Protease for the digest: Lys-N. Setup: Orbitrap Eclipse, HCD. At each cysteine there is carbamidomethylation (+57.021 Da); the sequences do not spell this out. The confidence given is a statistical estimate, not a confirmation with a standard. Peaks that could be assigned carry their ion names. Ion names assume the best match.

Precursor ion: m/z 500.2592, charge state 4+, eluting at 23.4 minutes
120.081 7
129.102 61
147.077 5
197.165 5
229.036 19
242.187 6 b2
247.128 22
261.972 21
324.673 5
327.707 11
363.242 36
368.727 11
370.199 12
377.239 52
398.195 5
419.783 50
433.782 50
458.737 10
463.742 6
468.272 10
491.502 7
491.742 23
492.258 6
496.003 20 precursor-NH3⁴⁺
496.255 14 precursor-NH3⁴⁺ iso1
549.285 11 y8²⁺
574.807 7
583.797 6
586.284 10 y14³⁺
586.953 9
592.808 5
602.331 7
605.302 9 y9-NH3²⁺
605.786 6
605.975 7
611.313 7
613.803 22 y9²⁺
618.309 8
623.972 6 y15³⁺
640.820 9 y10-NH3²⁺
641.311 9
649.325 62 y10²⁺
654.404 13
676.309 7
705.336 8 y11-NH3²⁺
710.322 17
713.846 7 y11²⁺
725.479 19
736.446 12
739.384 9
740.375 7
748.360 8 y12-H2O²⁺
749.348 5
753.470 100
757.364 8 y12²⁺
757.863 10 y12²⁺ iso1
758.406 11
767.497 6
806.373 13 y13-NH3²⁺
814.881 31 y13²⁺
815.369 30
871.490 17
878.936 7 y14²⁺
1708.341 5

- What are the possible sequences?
  KLKDSEAELQRRHEQM [secure]